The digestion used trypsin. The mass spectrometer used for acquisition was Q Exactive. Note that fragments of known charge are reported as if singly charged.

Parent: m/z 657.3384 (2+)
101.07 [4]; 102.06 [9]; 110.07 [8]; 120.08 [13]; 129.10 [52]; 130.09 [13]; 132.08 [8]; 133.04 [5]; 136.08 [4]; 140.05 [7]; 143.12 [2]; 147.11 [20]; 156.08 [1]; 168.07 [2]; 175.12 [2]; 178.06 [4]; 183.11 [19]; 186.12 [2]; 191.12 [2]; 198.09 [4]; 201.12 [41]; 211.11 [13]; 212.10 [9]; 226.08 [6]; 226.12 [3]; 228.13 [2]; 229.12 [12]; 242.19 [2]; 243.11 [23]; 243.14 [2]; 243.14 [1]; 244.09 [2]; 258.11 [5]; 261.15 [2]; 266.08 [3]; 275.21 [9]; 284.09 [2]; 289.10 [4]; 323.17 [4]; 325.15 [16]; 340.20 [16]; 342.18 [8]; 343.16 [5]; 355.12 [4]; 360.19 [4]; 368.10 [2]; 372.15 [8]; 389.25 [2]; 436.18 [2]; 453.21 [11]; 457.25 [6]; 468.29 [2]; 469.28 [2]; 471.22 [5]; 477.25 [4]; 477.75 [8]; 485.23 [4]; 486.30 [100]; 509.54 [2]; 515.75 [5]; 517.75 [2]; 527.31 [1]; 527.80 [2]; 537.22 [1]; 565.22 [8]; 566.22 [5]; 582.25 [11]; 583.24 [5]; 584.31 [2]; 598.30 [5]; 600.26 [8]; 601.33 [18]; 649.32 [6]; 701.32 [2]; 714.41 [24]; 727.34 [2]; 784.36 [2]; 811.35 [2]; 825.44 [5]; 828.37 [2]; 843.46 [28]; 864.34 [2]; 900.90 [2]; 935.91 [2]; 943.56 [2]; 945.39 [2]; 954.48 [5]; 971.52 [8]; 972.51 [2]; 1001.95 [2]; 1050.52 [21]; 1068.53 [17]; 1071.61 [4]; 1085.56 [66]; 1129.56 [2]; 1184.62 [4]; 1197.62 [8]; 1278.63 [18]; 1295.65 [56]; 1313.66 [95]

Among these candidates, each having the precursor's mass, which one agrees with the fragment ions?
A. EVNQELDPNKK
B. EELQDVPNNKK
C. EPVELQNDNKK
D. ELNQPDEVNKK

Candidate A. b and y ions matched: 15 for A, 4 for B, 4 for C and 6 for D.

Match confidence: 99%
Assigned peaks: 101.07 -> Imm-Q | 102.06 -> a1+ | 129.10 -> y1-H2O+ | 130.09 -> y1-NH3+ | 147.11 -> y1+ | 201.12 -> a2+ | 211.11 -> b2-H2O+ | 212.10 -> int. PN | 229.12 -> b2+ | 243.11 -> int. NQ | 243.14 -> int. EL | 243.14 -> int. NK | 258.11 -> int. QE | 275.21 -> y2+ | 325.15 -> b3-H2O+ | 340.20 -> int. PNK | 342.18 -> int. VNQ | 343.16 -> b3+ | 372.15 -> int. NQE | 389.25 -> y3+ | 453.21 -> b4-H2O+ | 468.29 -> y4-H2O+ | 469.28 -> y4-NH3+ | 471.22 -> b4+ | 477.75 -> y8-NH3++ | 485.23 -> int. NQEL | 486.30 -> y4+ | 582.25 -> b5-H2O+ | 583.24 -> b5-NH3+ | 584.31 -> y5-NH3+ | 600.26 -> b5+ | 601.33 -> y5+ | 714.41 -> y6+ | 811.35 -> b7-NH3+ | 825.44 -> y7-H2O+ | 828.37 -> b7+ | 843.46 -> y7+ | 954.48 -> y8-NH3+ | 971.52 -> y8+ | 1068.53 -> y9-NH3+ | 1085.56 -> y9+ | 1184.62 -> y10+ | 1313.66 -> precursor+